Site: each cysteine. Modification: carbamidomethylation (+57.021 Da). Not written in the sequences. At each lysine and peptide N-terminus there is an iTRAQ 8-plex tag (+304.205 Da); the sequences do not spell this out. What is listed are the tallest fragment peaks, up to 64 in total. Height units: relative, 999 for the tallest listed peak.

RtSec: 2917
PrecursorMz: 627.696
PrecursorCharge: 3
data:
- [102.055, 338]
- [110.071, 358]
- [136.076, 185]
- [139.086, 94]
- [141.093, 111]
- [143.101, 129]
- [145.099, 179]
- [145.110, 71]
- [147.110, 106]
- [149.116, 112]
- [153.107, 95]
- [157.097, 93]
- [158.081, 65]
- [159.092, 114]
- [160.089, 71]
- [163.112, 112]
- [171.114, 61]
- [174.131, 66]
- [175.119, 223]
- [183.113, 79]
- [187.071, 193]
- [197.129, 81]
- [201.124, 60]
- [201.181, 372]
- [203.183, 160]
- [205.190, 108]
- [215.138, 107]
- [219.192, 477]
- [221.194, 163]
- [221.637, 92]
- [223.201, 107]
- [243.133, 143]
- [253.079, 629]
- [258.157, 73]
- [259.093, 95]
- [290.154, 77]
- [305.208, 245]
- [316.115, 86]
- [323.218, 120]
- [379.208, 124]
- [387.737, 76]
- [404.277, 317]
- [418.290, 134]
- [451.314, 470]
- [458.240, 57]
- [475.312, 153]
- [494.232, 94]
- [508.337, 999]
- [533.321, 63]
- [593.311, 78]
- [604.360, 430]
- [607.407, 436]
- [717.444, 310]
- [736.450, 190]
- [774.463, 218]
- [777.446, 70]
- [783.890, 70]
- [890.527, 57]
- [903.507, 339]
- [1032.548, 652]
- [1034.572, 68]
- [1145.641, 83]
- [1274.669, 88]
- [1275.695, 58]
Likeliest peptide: VAELGEELEVGK - almost certain
Modifications: only the fixed ones; Formula: C69[13C]14H141N19[15N]2O27; Calculated monoisotopic mass: 1880.0716 Da; Share of listed intensity explained: 50%; Cleavages seen: 11 of 11; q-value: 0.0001; Protein match: Aminopeptidase (C7M84_014558, A0A423ST31); Position in protein: 182-193; Cleavage: one end was not made by the enzyme
Peak labels:
102.055,E immonium
157.097,internal-VG
171.114,internal-LG
187.071,internal-GE
215.138,internal-EL-28
243.133,internal-EL
259.093,internal-EE
316.115,internal-GEE
404.277,b1
451.314,y1
475.312,b2
508.337,y2
604.360,b3
607.407,y3
717.444,b4
736.450,y4
774.463,b5
903.507,b6
1032.548,b7
1145.641,b8
1274.669,b9

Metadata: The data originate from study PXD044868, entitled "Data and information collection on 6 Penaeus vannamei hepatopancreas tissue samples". This sample is of Penaeus vannamei origin. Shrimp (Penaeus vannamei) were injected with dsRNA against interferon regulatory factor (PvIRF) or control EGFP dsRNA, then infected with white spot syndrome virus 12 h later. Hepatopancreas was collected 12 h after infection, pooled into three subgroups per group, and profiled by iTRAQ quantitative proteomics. Recorded for this sample: material: hepatopancreas; treatment: white spot syndrome virus infection; time: 12 h post infection. Protease used: trypsin. Mass spectrometer: Q Exactive HF.